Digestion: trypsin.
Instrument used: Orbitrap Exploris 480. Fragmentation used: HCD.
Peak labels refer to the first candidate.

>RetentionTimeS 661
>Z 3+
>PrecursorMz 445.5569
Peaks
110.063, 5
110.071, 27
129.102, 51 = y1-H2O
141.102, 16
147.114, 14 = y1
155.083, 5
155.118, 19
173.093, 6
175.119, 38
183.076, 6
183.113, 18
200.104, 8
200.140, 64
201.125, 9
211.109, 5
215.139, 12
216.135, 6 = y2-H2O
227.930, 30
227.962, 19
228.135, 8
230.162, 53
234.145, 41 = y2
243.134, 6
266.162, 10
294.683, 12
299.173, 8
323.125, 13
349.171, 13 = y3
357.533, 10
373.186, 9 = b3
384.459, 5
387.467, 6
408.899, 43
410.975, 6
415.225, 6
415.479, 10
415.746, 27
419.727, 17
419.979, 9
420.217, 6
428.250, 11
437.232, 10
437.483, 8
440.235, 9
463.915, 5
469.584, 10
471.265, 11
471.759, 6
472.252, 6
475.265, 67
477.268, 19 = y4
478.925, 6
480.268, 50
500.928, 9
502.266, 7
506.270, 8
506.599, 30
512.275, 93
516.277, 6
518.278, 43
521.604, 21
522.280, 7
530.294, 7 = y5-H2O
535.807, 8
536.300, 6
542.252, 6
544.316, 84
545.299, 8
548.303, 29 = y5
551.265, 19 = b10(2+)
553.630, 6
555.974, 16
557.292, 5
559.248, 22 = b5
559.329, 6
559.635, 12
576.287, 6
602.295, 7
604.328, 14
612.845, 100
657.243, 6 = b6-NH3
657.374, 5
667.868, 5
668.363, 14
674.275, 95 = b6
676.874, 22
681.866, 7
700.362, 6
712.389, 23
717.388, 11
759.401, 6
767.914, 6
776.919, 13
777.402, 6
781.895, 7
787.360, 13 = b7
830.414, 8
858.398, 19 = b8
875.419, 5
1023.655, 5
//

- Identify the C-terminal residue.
  Lysine, symbol K.

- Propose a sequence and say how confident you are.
  RDTAN[+0.9840]DLAKDSK - 98%

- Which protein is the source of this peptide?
  BTB/POZ domain-containing protein KCTD16 (Kctd16, Q5DTY9, Mus musculus), residues 59 to 70.

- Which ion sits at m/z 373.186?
  Ion b3 is the peak at m/z 373.186: the first 3 residues (RDT), charge 1+.